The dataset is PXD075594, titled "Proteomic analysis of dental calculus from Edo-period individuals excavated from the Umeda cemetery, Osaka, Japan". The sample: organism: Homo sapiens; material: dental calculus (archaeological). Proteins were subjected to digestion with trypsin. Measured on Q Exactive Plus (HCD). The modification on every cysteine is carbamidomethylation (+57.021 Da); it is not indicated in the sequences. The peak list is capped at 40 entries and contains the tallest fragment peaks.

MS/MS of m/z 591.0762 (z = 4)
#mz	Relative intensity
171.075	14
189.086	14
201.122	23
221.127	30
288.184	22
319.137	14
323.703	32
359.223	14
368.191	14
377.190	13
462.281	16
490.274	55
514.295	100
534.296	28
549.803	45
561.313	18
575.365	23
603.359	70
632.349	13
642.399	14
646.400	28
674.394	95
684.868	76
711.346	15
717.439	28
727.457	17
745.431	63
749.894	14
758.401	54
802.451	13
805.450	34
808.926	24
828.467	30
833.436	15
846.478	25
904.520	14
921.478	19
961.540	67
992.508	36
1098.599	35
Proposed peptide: GRYLLAATFGNVHGVYKPGNVK (99%)
Modifications: none
Formula: C109H169N31O28
Backbone bonds with an ion: 12 of 21
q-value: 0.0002
Measured neutral mass: 2360.276 Da
Order taken from the database: G1-Y3, G10-V12, Y16-K17, P18-K22
Annotation:
514.295  y5
805.450  y7
904.520  y8
961.540  y9
1098.599  y10
549.803  y10++
684.868  y13++
758.401  y14++
808.926  y15++
377.190  b3
490.274  b4
603.359  b5
674.394  b6
745.431  b7
846.478  b8
749.894  y14-NH3++
828.467  b8-H2O
462.281  a4
575.365  a5
646.400  a6
717.439  a7
319.137  internal-FGN
368.191  internal-PGNV